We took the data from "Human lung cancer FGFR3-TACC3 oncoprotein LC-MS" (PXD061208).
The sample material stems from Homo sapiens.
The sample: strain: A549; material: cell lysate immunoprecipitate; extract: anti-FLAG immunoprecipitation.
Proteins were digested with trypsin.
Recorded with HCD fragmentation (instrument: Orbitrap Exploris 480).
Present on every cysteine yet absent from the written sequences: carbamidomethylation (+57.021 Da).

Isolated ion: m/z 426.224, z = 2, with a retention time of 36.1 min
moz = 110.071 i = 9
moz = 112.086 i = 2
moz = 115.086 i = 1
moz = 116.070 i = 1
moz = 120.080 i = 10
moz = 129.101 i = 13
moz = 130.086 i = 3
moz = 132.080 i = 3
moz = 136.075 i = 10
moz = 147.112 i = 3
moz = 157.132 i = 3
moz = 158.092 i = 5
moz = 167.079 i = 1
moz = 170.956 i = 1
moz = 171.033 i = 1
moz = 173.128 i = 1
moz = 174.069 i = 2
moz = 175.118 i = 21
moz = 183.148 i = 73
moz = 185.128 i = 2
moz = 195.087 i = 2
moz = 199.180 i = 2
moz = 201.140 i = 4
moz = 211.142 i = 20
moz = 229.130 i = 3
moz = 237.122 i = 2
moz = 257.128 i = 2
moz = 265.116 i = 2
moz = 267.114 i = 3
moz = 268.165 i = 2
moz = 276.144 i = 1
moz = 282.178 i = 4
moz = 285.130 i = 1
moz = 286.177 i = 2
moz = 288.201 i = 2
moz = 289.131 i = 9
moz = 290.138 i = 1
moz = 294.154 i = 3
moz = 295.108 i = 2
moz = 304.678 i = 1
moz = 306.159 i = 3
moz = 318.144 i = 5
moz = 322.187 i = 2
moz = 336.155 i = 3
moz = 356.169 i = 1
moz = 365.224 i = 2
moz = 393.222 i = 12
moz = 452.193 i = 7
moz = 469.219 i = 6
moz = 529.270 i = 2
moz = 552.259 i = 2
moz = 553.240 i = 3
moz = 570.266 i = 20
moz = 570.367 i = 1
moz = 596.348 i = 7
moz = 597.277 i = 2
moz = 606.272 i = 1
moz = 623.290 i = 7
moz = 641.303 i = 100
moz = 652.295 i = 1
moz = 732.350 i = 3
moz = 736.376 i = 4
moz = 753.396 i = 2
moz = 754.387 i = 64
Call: PLATYMR
Assignment confidence: 99%
Molecular formula: C38H62N10O10S; Monoisotopic mass: 850.4371 Da; Explained intensity: 77%; From protein: Large ribosomal subunit protein eL21 (RPL21, P46778); Measured neutral mass: 850.433 Da; Cleavage: one end was not made by the enzyme; Residues whose order the peaks leave open: none
Assignments:
y1	175.118
y2	306.159
y3	469.219
y4	570.266
y5	641.303
y6	754.387
b2	211.142
b3	282.178
y1-NH3	158.092
y2-NH3	289.131
y3-NH3	452.193
y4-H2O	552.259
y4-NH3	553.240
y5-H2O	623.290
y6-H2O	736.376
a2	183.148
LA-CO internal	157.132
LA internal	185.128
TY-CO internal	237.122
TY internal	265.116
YM-CO internal	267.114
LAT-H2O internal	268.165
LAT internal	286.177
YM internal	295.108
ATY-H2O internal	318.144
ATY internal	336.155
imm(R-NH3)	112.086
imm(Y)	136.075